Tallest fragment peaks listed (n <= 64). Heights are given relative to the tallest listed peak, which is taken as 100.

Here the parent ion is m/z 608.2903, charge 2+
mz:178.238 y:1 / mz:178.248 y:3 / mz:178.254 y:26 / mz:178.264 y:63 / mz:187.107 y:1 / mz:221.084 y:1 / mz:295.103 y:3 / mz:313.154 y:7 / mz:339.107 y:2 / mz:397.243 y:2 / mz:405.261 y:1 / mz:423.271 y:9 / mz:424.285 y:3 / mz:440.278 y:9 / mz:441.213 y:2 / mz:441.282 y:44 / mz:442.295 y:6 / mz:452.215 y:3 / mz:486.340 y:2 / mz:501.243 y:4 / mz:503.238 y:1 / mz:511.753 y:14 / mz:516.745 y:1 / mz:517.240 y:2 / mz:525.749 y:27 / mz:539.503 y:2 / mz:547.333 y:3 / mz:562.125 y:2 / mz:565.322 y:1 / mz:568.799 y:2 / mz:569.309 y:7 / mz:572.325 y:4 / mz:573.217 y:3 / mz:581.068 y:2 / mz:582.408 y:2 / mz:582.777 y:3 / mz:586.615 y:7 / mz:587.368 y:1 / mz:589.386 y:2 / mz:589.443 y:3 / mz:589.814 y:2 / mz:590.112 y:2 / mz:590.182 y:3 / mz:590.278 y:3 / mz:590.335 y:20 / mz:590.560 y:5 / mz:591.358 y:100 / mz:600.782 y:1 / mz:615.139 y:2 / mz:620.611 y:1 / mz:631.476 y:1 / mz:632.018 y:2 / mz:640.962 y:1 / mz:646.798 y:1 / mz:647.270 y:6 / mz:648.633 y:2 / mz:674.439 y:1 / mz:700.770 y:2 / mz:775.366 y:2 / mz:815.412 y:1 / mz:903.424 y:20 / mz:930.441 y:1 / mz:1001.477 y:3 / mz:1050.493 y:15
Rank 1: DVADM[Oxidation]VKQFF (99%)
Chemical formula: C55H82N12O17S; Calculated mass: 1214.5642 Da; Precursor error: +1.6 ppm; Intensity explained: 21%; Taxon: Homo sapiens
Peak annotations:
mz:178.238 y:1 ion:none / mz:178.248 y:3 ion:none / mz:178.254 y:26 ion:none / mz:178.264 y:63 ion:none / mz:187.107 y:1 ion:a2 / mz:221.084 y:1 ion:none / mz:295.103 y:3 ion:none / mz:313.154 y:7 ion:y2 / mz:339.107 y:2 ion:none / mz:397.243 y:2 ion:none / mz:405.261 y:1 ion:none / mz:423.271 y:9 ion:none / mz:424.285 y:3 ion:none / mz:440.278 y:9 ion:none / mz:441.213 y:2 ion:y3 / mz:441.282 y:44 ion:none / mz:442.295 y:6 ion:none / mz:452.215 y:3 ion:b8++ / mz:486.340 y:2 ion:none / mz:501.243 y:4 ion:y8++ / mz:503.238 y:1 ion:none / mz:511.753 y:14 ion:none / mz:516.745 y:1 ion:b9-H2O++ / mz:517.240 y:2 ion:b9-NH3++ / mz:525.749 y:27 ion:b9++ / mz:539.503 y:2 ion:none / mz:547.333 y:3 ion:none / mz:562.125 y:2 ion:none / mz:565.322 y:1 ion:none / mz:568.799 y:2 ion:none / mz:569.309 y:7 ion:y4 / mz:572.325 y:4 ion:none / mz:573.217 y:3 ion:none / mz:581.068 y:2 ion:none / mz:582.408 y:2 ion:none / mz:582.777 y:3 ion:none / mz:586.615 y:7 ion:none / mz:587.368 y:1 ion:none / mz:589.386 y:2 ion:none / mz:589.443 y:3 ion:none / mz:589.814 y:2 ion:none / mz:590.112 y:2 ion:none / mz:590.182 y:3 ion:none / mz:590.278 y:3 ion:none / mz:590.335 y:20 ion:none / mz:590.560 y:5 ion:none / mz:591.358 y:100 ion:none / mz:600.782 y:1 ion:none / mz:615.139 y:2 ion:none / mz:620.611 y:1 ion:none / mz:631.476 y:1 ion:none / mz:632.018 y:2 ion:none / mz:640.962 y:1 ion:none / mz:646.798 y:1 ion:none / mz:647.270 y:6 ion:b6 / mz:648.633 y:2 ion:none / mz:674.439 y:1 ion:none / mz:700.770 y:2 ion:none / mz:775.366 y:2 ion:b7 / mz:815.412 y:1 ion:y6 / mz:903.424 y:20 ion:b8 / mz:930.441 y:1 ion:y7 / mz:1001.477 y:3 ion:y8 / mz:1050.493 y:15 ion:b9

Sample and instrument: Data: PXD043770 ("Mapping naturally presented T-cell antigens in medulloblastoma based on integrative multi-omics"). Sample origin: Homo sapiens. Recorded for this sample: material: brain tumor tissue; clinical group: medulloblastoma; extract: HLA class I immunoprecipitation (W6/32). No enzymatic digestion preceded the measurement of these peptides. Tandem mass spectra were obtained on Orbitrap Fusion Lumos by means of CID fragmentation.